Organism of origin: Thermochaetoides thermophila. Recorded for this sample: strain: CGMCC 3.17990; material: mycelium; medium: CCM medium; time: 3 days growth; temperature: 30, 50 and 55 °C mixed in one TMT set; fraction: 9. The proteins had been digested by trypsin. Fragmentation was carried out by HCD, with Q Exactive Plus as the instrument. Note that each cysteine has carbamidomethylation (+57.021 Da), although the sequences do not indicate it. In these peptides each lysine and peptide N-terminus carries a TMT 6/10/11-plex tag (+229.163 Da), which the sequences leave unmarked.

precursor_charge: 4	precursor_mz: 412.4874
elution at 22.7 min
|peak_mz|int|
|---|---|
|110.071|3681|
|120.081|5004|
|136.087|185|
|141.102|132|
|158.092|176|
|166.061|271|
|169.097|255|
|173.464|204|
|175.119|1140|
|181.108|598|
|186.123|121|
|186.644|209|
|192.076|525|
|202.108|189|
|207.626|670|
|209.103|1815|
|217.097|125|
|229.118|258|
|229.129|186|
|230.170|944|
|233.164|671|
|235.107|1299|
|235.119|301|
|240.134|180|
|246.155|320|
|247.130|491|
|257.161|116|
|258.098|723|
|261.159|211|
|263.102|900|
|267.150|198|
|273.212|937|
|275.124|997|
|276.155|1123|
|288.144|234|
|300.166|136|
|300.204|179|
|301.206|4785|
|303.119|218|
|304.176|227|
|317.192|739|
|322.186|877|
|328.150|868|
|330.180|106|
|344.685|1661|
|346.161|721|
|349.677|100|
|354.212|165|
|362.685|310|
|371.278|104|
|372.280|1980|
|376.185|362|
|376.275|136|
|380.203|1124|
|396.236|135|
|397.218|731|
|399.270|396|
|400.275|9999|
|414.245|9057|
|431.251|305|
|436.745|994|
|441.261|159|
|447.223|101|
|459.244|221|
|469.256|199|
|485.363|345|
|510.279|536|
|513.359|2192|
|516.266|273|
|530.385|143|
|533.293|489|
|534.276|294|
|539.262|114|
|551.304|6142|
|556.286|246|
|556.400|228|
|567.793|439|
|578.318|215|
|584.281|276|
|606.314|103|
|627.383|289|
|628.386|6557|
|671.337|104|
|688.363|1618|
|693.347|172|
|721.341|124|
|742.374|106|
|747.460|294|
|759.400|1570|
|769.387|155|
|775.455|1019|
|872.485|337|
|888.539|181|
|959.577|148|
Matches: {"AVIDFLAHHPAAR": 0.99}
Mods: only the fixed ones
Calculated monoisotopic mass: 1645.9255 Da
Share of listed intensity explained: 89%
Taxon: Chaetomium thermophilum
Peak annotations:
400.275  b2
414.245  y4
628.386  b4
551.304  y5
120.081  Imm-F
301.206  b1
110.071  Imm-H
513.359  b3
372.280  a2
209.103  internal AH
344.685  y6²⁺
688.363  y6
759.400  y7
235.107  internal DF-CO
175.119  y1
380.203  y7²⁺
276.155  y5²⁺
775.455  b5
275.124  internal HH
436.745  y8²⁺
230.170  tag ion
273.212  a1
263.102  internal DF
322.186  internal LAH
317.192  y3
397.218  y4-NH3
346.161  internal AHH
233.164  internal FL-CO
207.626  y4²⁺
181.108  internal AH-CO
510.279  y9²⁺
247.130  internal HH-CO
567.793  y10²⁺
376.185  internal IDF
485.363  a3
872.485  y8
246.155  y2
235.119  internal HP
534.276  y5-NH3
747.460  a5
229.118  internal ID
169.097  internal PA
459.244  internal LAHH
261.159  internal FL
469.256  internal FLAH
229.129  y2-NH3
888.539  b6
240.134  internal PAA
158.092  y1-NH3
959.577  b7
300.166  y3-NH3
396.236  y4-H2O
141.102  internal PA-CO
742.374  y7-NH3
671.337  y6-NH3
447.223  internal DFLA